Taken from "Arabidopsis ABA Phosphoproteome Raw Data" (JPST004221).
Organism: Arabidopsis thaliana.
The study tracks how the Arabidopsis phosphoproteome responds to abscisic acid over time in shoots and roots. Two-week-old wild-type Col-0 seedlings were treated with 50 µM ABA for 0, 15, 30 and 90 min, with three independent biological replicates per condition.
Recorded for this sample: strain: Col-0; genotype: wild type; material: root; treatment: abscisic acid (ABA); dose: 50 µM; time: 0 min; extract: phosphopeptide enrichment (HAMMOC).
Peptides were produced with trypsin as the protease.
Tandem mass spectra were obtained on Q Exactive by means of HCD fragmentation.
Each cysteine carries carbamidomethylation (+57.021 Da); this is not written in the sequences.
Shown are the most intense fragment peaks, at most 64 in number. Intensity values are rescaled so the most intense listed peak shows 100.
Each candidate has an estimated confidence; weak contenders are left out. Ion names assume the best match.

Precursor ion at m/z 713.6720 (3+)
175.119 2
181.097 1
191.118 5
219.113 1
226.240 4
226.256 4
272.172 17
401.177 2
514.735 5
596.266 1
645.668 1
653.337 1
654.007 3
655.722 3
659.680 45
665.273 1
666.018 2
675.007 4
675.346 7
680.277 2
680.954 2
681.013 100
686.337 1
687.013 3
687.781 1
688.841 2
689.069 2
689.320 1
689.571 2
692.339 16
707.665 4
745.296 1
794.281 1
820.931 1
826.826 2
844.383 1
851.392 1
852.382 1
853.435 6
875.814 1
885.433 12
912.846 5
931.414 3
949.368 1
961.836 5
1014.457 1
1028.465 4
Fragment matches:
y1 175.119
y2 272.172
b3 401.177
b13(2+) 692.339
y14-98(2+) 686.337
y16-98(2+) 820.931
b5-17 653.337
b17-98(2+) 885.433
p-98(3+) 681.013
p-18(3+) 707.665
Peptide call: RDELRPVNASTGSAM[Oxidation]VS[Phospho]PR
Assignment confidence: 0.75
Close rivals: RDELRPVNASTGS[Phospho]AM[Oxidation]VSPR - 0.05; RDELRPVNAS[Phospho]TGSAM[Oxidation]VSPR - 0.05
These differ only in where the modification sits.